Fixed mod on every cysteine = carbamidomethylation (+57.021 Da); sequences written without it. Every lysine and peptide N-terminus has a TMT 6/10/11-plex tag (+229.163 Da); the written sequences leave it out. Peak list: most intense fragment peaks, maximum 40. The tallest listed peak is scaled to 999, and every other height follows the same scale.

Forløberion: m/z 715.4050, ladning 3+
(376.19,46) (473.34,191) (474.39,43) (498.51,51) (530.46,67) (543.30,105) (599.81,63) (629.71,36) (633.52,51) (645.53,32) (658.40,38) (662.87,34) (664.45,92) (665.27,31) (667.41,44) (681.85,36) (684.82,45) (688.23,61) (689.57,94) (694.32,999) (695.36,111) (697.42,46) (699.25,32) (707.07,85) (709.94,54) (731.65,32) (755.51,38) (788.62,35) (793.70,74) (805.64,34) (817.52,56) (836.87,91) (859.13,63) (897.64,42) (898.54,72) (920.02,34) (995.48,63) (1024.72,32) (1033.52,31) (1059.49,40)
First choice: LKM[+15.9949]PDMHVNMPK
Match confidence: probable
Competing matches: none close
Chemical formula: C86[13C]12H165N20[15N]3O23S3
Protein: Neuroblast differentiation-associated protein AHNAK (AHNAK, Q09666)
Location: 3281-3292
Taxon: Homo sapiens
Observed mass: 2143.193 Da
Order not fixed by the main ion series: L1-D5, M6-H7, V8-M10
Peak annotations: 376.19 (y1) | 473.34 (y2) | 474.39 (y2 M+1) | 543.30 (y7(2+)) | 664.45 (b7(2+)) | 817.52 (y5) | 836.87 (b10(2+)) | 1059.49 (b5)

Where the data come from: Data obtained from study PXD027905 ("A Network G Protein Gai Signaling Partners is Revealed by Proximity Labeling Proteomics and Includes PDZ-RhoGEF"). Sample: Homo sapiens. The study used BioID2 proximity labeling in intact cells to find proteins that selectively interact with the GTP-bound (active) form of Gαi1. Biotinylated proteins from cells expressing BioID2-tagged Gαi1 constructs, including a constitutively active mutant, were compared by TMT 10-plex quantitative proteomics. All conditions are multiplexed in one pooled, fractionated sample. The peptides result from digestion with trypsin. The measurements used Orbitrap Fusion as the mass spectrometer and CID for fragmentation. Expect fragment mass errors of up to 0.5 m/z.